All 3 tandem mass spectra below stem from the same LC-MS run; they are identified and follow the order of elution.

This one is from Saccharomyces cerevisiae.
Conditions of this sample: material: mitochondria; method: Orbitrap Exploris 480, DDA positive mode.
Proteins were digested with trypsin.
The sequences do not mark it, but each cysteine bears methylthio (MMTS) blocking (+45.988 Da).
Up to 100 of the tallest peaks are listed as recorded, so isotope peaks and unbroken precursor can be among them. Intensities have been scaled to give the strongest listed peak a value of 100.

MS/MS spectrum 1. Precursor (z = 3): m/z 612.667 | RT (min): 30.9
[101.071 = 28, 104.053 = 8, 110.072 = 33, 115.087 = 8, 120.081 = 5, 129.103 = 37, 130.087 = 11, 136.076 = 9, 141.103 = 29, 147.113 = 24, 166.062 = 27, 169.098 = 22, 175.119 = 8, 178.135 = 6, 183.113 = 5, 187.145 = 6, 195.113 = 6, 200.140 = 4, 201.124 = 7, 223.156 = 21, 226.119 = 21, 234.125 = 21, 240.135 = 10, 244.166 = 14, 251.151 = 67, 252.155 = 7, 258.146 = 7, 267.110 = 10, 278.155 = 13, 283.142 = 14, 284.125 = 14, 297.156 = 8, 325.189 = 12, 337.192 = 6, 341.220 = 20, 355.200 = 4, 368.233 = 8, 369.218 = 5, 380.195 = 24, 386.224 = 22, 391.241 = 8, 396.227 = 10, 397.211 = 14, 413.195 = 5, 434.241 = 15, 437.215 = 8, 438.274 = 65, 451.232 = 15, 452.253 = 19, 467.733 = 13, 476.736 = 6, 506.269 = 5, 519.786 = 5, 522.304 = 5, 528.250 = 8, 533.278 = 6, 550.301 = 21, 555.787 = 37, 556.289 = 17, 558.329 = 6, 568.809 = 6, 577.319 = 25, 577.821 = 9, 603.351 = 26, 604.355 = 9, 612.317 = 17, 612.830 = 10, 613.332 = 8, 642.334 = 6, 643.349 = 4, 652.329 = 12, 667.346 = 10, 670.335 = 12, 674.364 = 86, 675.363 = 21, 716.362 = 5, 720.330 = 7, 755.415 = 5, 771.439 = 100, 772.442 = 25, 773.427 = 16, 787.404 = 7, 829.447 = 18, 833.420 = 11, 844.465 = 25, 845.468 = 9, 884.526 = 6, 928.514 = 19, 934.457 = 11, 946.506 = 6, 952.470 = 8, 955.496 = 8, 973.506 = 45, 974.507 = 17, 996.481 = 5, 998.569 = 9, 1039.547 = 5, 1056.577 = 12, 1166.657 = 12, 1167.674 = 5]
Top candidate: EKQFHPANLPASEVLR, fairly high
Monoisotopic mass: 1834.9690 Da
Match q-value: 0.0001
Labelled peaks: 101.071 -> imm. Q; 110.072 -> imm. H; 120.081 -> imm. F; 175.119 -> y1; 240.135 -> b2-H2O; 258.146 -> b2; 283.142 -> int PAN; 325.189 -> int NLP; 369.218 -> int LPAS; 386.224 -> y7^2; 396.227 -> int PANL; 413.195 -> int QFH; 467.733 -> b8-H2O^2; 476.736 -> b8^2; 533.278 -> b4; 603.351 -> y5; 604.355 -> y5 M+1; 652.329 -> b5-H2O; 670.335 -> b5; 716.362 -> b13-H2O^2; 771.439 -> y7; 772.442 -> y7 M+1; 884.526 -> y8; 934.457 -> b8-H2O; 952.470 -> b8; 998.569 -> y9; 1166.657 -> y11

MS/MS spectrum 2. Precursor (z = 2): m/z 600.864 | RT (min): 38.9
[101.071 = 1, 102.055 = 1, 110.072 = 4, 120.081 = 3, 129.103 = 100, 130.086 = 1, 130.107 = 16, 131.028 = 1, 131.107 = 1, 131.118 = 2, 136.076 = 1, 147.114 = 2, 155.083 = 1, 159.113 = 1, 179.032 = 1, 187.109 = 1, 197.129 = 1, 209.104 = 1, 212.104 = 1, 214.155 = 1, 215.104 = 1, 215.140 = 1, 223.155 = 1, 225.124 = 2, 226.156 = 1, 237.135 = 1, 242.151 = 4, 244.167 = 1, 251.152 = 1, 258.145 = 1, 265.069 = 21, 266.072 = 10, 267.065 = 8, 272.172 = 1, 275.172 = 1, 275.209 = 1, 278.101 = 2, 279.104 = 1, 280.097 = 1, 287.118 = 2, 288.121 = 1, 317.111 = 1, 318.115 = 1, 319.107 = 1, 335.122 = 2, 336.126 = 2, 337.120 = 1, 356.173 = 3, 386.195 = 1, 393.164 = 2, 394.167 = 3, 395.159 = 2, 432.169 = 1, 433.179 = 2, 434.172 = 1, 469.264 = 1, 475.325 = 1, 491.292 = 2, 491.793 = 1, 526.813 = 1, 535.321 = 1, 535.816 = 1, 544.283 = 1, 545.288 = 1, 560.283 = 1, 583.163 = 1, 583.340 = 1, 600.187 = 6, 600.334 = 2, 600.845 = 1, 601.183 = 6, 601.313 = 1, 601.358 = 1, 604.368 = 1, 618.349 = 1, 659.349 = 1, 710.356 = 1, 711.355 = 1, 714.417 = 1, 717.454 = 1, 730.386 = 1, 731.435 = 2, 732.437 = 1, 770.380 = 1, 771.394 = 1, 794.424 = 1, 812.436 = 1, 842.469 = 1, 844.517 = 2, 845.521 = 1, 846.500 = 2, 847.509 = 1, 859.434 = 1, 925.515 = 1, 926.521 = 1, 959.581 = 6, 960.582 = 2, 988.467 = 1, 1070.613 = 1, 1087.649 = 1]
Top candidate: IQIELESLKK, fairly high
Monoisotopic mass: 1199.7125 Da
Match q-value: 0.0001
Labelled peaks: 101.071 -> imm. Q; 102.055 -> imm. E; 129.103 -> y1-H2O; 130.086 -> y1-NH3; 130.107 -> y1-H2O M+1; 147.114 -> y1; 214.155 -> a2; 225.124 -> b2-NH3; 242.151 -> b2; 275.209 -> y2; 475.325 -> y4; 535.321 -> y9-H2O^2; 535.816 -> y9-NH3^2; 604.368 -> y5; 717.454 -> y6; 846.500 -> y7; 847.509 -> y7 M+1; 959.581 -> y8; 960.582 -> y8 M+1; 1070.613 -> y9-NH3; 1087.649 -> y9

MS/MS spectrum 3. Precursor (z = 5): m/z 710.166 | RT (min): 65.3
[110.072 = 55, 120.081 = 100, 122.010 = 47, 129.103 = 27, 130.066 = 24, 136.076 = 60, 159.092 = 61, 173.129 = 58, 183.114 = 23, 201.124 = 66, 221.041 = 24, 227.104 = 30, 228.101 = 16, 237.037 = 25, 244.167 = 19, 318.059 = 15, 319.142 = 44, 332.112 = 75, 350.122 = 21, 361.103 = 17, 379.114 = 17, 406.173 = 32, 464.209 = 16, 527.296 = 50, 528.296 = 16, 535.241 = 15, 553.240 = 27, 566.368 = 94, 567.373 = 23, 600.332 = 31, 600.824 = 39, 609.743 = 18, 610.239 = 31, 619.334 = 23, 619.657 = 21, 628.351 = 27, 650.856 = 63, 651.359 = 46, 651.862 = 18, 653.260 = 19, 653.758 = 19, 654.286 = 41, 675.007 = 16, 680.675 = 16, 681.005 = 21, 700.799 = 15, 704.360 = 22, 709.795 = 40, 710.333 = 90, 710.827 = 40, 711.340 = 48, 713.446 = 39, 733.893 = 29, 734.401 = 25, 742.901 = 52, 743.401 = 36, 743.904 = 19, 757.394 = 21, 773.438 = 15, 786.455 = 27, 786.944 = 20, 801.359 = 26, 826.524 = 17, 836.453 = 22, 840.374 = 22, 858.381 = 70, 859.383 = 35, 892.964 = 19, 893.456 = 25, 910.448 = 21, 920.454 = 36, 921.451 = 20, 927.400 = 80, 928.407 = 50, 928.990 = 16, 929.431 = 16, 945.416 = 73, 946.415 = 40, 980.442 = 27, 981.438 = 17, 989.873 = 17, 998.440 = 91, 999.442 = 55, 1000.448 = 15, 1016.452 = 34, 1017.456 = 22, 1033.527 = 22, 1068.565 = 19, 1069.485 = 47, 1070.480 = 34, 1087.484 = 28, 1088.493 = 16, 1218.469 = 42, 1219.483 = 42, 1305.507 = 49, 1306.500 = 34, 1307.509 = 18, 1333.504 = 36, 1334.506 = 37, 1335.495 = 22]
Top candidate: HATRPPLPTLDTPSWNANSAVSSIIYETPAPSR, fairly high
Monoisotopic mass: 3545.7903 Da
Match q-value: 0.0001
Labelled peaks: 110.072 -> imm. H; 136.076 -> imm. Y; 159.092 -> imm. W; 527.296 -> y5; 528.296 -> y5 M+1; 600.332 -> b11^2; 628.351 -> y6; 650.856 -> b12^2; 651.359 -> b12^2 M+1; 651.862 -> b12^2 M+2; 733.893 -> b14-H2O^2; 742.901 -> b14^2; 743.401 -> b14^2 M+1; 743.904 -> b14^2 M+2; 757.394 -> y7; 773.438 -> b7; 892.964 -> b16^2; 920.454 -> y8; 921.451 -> y8 M+1; 1033.527 -> y9